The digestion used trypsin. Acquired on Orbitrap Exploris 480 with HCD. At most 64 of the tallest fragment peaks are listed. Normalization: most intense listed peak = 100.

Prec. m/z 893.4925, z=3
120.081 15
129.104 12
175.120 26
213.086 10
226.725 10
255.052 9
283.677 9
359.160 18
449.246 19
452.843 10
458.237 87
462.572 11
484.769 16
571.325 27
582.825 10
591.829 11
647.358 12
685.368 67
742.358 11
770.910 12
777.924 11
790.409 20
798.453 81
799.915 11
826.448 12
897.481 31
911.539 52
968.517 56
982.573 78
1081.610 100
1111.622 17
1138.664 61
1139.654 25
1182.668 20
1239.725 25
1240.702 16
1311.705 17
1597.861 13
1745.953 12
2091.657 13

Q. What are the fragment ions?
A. 175.120 y(1) | 458.237 y(4) | 571.325 y(5) | 685.368 y(6) | 798.453 y(7) | 911.539 y(8) | 982.573 y(9) | 1138.664 y(11) | 1239.725 y(12) | 1597.861 y(15) | 826.448 b(7) | 897.481 b(8) | 449.246 b(8)++ | 968.517 b(9) | 484.769 b(9)++ | 1081.610 b(10) | 1182.668 b(11) | 591.829 b(11)++ | 1311.705 b(12) | 770.910 b(14)++ | 582.825 b(11)-H2O++ | 647.358 b(12)-H2O++ | 790.409 b(15)-H2O++ | 359.160 int. TEQ

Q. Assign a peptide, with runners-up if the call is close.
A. EAIRQDLAAITEQTGVAILNLPADR
How sure: firm, 99%

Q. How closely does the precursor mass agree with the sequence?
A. theoretical_mz=893.4872; error=+5.9 ppm.

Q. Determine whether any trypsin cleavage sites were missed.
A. n = 1; after R4.